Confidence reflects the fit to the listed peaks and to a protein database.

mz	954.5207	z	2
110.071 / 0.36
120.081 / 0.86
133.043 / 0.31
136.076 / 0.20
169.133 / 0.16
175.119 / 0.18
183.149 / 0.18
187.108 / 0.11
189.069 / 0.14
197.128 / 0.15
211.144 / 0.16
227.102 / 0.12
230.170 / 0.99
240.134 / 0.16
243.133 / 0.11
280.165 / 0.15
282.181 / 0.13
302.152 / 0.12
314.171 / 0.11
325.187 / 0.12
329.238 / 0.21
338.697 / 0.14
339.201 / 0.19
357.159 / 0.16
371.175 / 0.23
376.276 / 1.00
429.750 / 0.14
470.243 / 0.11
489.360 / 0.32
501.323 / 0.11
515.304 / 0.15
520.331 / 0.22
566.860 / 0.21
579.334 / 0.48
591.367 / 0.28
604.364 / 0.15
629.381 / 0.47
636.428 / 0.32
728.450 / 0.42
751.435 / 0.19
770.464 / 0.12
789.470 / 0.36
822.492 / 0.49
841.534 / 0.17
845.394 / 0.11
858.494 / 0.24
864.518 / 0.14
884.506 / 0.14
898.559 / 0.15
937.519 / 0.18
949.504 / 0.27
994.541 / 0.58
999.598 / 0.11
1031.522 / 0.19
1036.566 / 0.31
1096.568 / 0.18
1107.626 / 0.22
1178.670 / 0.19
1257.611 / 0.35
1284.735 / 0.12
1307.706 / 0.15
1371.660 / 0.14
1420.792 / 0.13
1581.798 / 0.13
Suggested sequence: MGISVLEALGDGEFIK(tmt) (very strong)
PTMs: a TMT 6/10/11-plex tag on K16
Explained intensity: 40%
Backbone bonds with an ion: 12 of 15
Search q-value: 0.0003
Precursor neutral mass: 1907.027 Da
Stretches of unproven order: M1-G2, S4-V5, G12-E13
Matched peaks: 376.276 [y1], 489.360 [y2], 636.428 [y3], 822.492 [y5], 937.519 [y6], 994.541 [y7], 1107.626 [y8], 1178.670 [y9], 1307.706 [y10], 1420.792 [y11], 189.069 [b2], 302.152 [b3], 371.175 [b4-H2O], 470.243 [b5-H2O], 314.171 [LEA internal], 120.081 [imm. F], 230.170 [intact tag]

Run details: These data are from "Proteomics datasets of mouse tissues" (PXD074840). The origin of the sample is Mus musculus. Recorded for this sample: strain: C57BL/6N; sex: male and female mixed in TMT set. enzyme=trypsin. The peptide ions were fragmented by HCD; the mass spectrometer was Orbitrap Exploris 240.